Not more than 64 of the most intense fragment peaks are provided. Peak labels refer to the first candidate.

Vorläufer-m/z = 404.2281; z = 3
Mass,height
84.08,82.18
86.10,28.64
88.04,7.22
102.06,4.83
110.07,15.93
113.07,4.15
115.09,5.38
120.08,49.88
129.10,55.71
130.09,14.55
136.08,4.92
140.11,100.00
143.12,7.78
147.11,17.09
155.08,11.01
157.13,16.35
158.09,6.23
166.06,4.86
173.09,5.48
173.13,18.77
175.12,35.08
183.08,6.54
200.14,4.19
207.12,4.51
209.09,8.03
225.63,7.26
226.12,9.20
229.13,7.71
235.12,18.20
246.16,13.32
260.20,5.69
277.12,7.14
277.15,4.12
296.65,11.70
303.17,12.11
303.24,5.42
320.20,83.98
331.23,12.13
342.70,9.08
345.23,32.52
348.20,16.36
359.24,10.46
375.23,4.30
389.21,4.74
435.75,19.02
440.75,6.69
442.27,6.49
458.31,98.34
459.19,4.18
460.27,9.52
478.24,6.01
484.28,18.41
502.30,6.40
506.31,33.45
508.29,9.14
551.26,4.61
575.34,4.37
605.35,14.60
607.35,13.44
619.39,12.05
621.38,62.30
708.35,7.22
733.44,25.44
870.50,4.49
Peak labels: 175.12 = y1, 359.24 = y2, 506.31 = y3, 619.39 = y4, 733.44 = y5, 870.50 = y6, 435.75 = y6^2+, 484.28 = y7^2+, 478.24 = b4, 296.65 = b5^2+, 158.09 = y1-NH3, 226.12 = b2-H2O, 88.04 = a1, 84.08 = imm(K-NH3), 86.10 = imm(L/I), 110.07 = imm(H), 120.08 = imm(F)
Proposed peptide: DKPHNIFK(prop)R
Estimated confidence: 0.90
Chemical formula: C55H87N17O14; Theoretical neutral mass: 1209.6618 Da; Error: +0.5 ppm; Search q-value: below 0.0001; Source protein: DnaJ homolog subfamily B member 1 (DNAJB1, P25685); Location: 241-249

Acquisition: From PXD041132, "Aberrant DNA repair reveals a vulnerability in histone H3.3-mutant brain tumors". The sample under study is from Homo sapiens. The sample: strain: U2OS; material: cells (histone gel bands from total extract). Protein digestion was performed with trypsin. Recorded with HCD fragmentation (instrument: Q Exactive HF).